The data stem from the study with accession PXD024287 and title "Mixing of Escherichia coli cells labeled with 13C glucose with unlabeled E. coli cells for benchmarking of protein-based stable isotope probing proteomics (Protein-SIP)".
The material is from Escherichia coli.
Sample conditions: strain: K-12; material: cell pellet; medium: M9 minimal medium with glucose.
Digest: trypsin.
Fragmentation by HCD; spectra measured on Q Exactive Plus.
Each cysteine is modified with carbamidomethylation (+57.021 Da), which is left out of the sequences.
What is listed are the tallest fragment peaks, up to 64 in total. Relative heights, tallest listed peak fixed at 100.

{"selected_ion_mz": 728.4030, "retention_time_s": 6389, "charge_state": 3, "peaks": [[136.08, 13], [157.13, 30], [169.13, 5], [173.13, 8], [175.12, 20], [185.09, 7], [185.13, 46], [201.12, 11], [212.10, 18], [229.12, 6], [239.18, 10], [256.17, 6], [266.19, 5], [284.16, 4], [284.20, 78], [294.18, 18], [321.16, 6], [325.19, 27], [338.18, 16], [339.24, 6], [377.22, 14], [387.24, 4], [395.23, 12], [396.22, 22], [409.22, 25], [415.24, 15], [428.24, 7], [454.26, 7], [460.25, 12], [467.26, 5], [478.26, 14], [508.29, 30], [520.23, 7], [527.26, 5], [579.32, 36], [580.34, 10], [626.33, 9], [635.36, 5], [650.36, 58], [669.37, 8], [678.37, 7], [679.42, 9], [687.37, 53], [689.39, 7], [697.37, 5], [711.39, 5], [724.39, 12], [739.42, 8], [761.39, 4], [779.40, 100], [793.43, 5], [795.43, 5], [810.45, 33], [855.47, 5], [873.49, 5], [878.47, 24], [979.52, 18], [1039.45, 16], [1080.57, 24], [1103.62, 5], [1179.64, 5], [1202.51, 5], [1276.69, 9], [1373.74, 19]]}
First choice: AIVMPNLAPPVTTVEAAVAYR
Match probability: 0.99
Molecular formula: C99H163N25O28S | Calculated mass: 2182.1820 Da | Matched intensity: 80% | Bonds covered: 18 of 20 | Protein: Dihydroorotase (pyrC, Q8X8N8) | Location: 40-60 | Species: Escherichia coli | Order not shown by the fragments: A1-I2, P5-N6
Peaks accounted for: {"immonium Y": 136.08, "a(2)": 157.13, "int VT-CO": 173.13, "y(1)": 175.12, "b(2)": 185.13, "int VT": 201.12, "int PN": 212.10, "int VE": 229.12, "b(3)-H2O": 266.19, "b(3)": 284.20, "int PPV": 294.18, "y(2)-NH3": 321.16, "int PNL": 325.19, "y(2)": 338.18, "a(4)": 387.24, "int PPVT": 395.23, "int PNLA": 396.22, "y(3)": 409.22, "b(4)": 415.24, "y(4)": 508.29, "y(5)": 579.32, "b(6)": 626.33, "y(6)": 650.36, "y(13)-H2O++": 678.37, "y(13)++": 687.37, "b(7)": 739.42, "y(7)-H2O": 761.39, "y(7)": 779.40, "b(8)-NH3": 793.43, "b(8)": 810.45, "y(8)": 878.47, "y(9)": 979.52, "y(10)": 1080.57, "b(11)": 1103.62, "y(11)": 1179.64, "y(12)": 1276.69, "y(13)": 1373.74}